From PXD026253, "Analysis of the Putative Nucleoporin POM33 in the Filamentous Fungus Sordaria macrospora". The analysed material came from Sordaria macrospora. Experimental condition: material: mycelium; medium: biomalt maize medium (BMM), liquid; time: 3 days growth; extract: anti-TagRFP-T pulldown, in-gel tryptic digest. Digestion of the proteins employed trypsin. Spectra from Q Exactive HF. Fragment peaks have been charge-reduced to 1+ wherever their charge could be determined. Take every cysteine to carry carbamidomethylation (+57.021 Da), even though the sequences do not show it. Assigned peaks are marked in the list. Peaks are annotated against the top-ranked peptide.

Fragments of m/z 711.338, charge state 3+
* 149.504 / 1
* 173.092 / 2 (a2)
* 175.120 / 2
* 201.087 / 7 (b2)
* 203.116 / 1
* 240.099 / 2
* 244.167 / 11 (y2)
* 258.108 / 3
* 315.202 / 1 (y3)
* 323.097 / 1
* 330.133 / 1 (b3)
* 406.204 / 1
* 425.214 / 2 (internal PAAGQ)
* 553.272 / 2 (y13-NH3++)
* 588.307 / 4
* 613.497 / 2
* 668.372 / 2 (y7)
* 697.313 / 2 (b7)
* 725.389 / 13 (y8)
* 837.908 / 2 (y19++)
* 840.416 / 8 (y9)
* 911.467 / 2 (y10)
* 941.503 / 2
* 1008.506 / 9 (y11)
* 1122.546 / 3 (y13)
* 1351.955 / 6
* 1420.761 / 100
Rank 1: AEEQPAAGQQGGPADGPANAAPK (very high, 99%)
Elemental formula: C88H138N28O34 | Protein match: ANP1 protein (SMACR_03808, A0A8S9A0N7) | Position in protein: 451-473 | Neutral mass: 2130.992 Da